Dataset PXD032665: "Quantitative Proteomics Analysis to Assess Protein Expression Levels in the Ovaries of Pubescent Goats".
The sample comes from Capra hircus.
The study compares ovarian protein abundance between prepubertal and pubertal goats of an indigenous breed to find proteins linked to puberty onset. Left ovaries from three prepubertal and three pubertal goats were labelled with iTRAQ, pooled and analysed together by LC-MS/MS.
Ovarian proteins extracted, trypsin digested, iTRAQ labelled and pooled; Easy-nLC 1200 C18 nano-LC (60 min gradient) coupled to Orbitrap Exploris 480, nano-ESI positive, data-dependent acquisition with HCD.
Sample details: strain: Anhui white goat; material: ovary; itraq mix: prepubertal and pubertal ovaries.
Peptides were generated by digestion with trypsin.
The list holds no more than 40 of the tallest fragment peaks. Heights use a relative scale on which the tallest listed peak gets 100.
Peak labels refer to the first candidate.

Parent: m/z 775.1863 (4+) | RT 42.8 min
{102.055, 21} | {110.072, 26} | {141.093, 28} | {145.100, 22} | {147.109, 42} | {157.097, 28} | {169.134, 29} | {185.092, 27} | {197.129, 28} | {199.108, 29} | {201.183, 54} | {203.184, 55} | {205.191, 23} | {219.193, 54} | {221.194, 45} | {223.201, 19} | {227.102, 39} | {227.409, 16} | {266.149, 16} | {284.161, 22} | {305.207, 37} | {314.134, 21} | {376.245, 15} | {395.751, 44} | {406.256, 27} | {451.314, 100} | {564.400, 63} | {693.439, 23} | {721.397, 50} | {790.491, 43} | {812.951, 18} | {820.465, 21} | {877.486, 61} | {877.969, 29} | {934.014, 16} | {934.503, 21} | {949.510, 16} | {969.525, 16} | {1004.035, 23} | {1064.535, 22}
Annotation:
  451.314 y1
  564.400 y2
  693.439 y3
  790.491 y4
  395.751 y4++
  406.256 b1
  721.397 b4
  820.465 b5
  949.510 b6
  1064.535 b7
  812.951 b9++
  934.014 b11++
  969.525 b12++
  1004.035 b13-H2O++
  157.097 int. SP-CO
  169.134 int. PV-CO
  185.092 int. SP
  197.129 int. PV
  199.108 int. PE-CO
  227.102 int. PE
  266.149 int. SPV-H2O
  284.161 int. SPV
  314.134 int. SPE
  102.055 immonium E
Putative IDs: {"[iTRAQ8plex]-TLSDVEDQK[iTRAQ8plex]ELASPVSPELK[iTRAQ8plex]": "high"}
Formula: C115[13C]21H229N32[15N]3O45 | Calculated mass: 3096.7322 Da | Cleavages seen: 12 of 19 | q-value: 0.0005 | Protein: Ubiquitin protein ligase E3 component n-recognin 4 (UBR4, A0A452FNZ8) | Residues: 166-185